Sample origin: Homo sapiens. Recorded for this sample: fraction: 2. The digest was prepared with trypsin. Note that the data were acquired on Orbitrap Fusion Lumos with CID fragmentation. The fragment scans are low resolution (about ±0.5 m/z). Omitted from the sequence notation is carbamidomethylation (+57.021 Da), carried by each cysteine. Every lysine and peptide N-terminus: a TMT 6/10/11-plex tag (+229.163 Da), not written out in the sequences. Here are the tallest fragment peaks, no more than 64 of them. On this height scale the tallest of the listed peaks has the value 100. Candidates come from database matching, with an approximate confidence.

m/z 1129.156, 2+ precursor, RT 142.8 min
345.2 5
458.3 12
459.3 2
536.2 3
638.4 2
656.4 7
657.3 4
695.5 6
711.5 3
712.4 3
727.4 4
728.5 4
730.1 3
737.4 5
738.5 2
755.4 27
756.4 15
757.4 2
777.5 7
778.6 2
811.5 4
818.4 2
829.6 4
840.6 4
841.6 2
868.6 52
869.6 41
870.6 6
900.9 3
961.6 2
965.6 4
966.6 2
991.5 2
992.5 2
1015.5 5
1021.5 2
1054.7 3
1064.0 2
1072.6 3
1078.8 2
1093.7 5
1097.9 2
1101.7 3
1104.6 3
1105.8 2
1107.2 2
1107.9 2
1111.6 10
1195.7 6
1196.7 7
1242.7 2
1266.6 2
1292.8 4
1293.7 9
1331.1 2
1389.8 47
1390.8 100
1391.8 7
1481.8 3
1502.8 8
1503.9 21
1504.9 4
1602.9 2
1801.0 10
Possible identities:
  DLPTVLPPGFTIGAICK | 0.99
Matched intensity: 44% | Source protein: Porphobilinogen deaminase (HMBS, P08397) | Position in protein: 99-115 | Organism: Homo sapiens | Precursor neutral mass: 2256.297 Da | Residues whose order the peaks leave open: P3-T4, G9-F10, T11-I12, G13-I15, C16-K17
Fragment assignments:
868.6 → b6
1389.8 → y11
755.4 → b5
756.4 → b5 iso1
458.3 → b2
1502.8 → y12
777.5 → y5
656.4 → b4
1195.7 → y9
695.5 → y11++
737.4 → b5-H2O
345.2 → b1
727.4 → a5
1292.8 → y10
840.6 → a6
965.6 → b7
1101.7 → b9-H2O
536.2 → y2
991.5 → y7
459.3 → b2 iso1
738.5 → b5-H2O iso1
778.6 → y5 iso1
966.6 → b7 iso1
1266.6 → b10
638.4 → b4-H2O